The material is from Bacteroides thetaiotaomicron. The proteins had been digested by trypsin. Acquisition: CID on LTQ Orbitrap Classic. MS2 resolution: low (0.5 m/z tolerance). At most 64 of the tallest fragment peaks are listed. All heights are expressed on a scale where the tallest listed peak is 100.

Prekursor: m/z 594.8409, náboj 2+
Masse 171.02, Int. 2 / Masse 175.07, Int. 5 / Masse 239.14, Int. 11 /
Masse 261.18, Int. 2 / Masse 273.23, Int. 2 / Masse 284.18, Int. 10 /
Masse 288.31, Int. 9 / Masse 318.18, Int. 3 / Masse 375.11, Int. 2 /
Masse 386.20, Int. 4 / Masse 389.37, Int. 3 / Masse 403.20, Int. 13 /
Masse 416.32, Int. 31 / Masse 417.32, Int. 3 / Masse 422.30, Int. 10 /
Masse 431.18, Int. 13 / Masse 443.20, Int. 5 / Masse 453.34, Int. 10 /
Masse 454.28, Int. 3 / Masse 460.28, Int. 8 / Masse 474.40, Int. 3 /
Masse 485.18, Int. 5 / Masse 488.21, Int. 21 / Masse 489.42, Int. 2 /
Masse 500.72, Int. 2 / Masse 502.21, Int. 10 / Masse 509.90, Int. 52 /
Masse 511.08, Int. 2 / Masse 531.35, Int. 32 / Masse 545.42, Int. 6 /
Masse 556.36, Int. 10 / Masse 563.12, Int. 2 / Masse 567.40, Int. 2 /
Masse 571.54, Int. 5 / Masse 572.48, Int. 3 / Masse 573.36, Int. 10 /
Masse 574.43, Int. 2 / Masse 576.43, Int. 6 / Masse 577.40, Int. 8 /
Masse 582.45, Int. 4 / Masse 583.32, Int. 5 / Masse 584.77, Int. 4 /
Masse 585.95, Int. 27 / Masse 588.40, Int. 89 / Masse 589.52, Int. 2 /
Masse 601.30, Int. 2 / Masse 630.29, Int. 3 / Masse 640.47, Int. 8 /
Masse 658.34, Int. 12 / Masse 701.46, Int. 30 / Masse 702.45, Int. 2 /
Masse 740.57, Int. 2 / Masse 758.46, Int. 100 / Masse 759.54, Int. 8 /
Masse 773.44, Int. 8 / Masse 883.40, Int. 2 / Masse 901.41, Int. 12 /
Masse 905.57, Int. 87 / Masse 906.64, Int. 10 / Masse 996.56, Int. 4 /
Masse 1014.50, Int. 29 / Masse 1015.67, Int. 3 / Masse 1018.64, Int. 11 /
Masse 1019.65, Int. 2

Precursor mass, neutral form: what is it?
1187.667 Da; that is (m/z − 1.00728) times 2.

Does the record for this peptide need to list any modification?
Negative.

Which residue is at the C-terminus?
Arginine (R)

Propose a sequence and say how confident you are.
- VAIFGLGDQIR, secure, 99%

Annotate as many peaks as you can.
* 175.07 = y1
* 284.18 = b3
* 288.31 = y2
* 403.20 = a4
* 416.32 = y3
* 417.32 = y3 iso1
* 431.18 = b4
* 453.34 = y8++
* 460.28 = a5
* 488.21 = b5
* 509.90 = y9++
* 531.35 = y4
* 545.42 = y10++
* 573.36 = a6
* 583.32 = b6-H2O
* 585.95 = p-H2O++
* 588.40 = y5
* 589.52 = y5 iso1
* 601.30 = b6
* 640.47 = b7-H2O
* 658.34 = b7
* 701.46 = y6
* 702.45 = y6 iso1
* 758.46 = y7
* 759.54 = y7 iso1
* 773.44 = b8
* 883.40 = b9-H2O
* 901.41 = b9
* 905.57 = y8
* 906.64 = y8 iso1
* 996.56 = b10-H2O
* 1014.50 = b10
* 1015.67 = b10 iso1
* 1018.64 = y9
* 1019.65 = y9 iso1

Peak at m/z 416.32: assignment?
Ion: y3. m/z: 416.32. Corresponds to the last 3 residues (QIR), charge 1+.

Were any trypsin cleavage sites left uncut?
No site was missed.